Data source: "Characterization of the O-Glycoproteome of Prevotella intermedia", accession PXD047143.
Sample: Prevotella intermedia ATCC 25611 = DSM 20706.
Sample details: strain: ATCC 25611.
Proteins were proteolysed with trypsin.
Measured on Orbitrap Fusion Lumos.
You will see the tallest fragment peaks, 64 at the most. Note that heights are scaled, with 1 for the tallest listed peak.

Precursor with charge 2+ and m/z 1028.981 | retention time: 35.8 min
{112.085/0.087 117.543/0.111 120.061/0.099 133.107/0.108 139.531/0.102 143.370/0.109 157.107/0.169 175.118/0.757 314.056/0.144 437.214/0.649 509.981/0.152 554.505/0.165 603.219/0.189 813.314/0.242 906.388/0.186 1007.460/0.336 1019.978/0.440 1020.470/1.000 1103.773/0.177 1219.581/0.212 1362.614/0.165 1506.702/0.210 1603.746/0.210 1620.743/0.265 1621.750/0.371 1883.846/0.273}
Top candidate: RFTENEETIVTANDFDR (90%)
PTMs: none
Elemental formula: C87H133N25O33
Explained intensity: 67%
Backbone bonds with an ion: 4 of 16
Protein: Protein translocase subunit SecA (secA, A0A0T7APW0)
Location: 120-136
Order not fixed by the main ion series: R1-E7, T8-V10, T11-D14, F15-D16
Peaks accounted for:
{112.085/0.087 [imm R-NH3] 117.543/0.111 [none] 120.061/0.099 [none] 133.107/0.108 [none] 139.531/0.102 [none] 143.370/0.109 [none] 157.107/0.169 [y1-H2O+] 175.118/0.757 [y1+] 314.056/0.144 [none] 437.214/0.649 [y3+] 509.981/0.152 [none] 554.505/0.165 [none] 603.219/0.189 [none] 813.314/0.242 [none] 906.388/0.186 [b7+] 1007.460/0.336 [none] 1019.978/0.440 [precursor-H2O++] 1020.470/1.000 [precursor-NH3++] 1103.773/0.177 [none] 1219.581/0.212 [b10+] 1362.614/0.165 [none] 1506.702/0.210 [none] 1603.746/0.210 [b14-NH3+] 1620.743/0.265 [b14+] 1621.750/0.371 [b14+ M+1] 1883.846/0.273 [y16-NH3+]}